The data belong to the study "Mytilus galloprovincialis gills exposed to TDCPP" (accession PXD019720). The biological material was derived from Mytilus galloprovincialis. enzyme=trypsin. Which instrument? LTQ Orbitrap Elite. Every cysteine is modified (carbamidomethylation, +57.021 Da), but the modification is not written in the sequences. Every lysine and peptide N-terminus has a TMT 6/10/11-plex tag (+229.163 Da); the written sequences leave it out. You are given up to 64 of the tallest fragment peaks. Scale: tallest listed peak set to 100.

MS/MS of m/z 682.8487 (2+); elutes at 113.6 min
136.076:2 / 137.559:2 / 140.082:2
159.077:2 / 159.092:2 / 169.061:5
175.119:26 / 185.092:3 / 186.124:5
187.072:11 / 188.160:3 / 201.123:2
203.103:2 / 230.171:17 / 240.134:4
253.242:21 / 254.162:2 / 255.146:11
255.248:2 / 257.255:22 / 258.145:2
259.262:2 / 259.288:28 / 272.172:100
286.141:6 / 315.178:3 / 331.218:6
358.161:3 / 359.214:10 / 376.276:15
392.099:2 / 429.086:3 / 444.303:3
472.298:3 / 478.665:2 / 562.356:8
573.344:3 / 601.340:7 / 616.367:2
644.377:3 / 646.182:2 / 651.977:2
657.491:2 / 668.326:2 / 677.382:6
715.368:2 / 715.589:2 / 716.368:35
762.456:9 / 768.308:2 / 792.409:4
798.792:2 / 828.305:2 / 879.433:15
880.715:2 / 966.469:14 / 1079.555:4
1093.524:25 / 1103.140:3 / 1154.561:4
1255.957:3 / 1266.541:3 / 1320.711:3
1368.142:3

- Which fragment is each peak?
  175.119 is y1, 272.172 is y2, 359.214 is b1, 472.298 is b2, 601.340 is b3, 716.368 is b4, 879.433 is b5, 1093.524 is b7, 254.162 is y2-H2O, 255.146 is y2-NH3, 331.218 is a1, 444.303 is a2, 573.344 is a3, 358.161 is int. LED, 136.076 is immonium Y, 230.171 is cleaved tag

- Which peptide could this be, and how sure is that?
  ELEDYVDPR (firm, 99%)

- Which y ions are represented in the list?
  y1 and y2.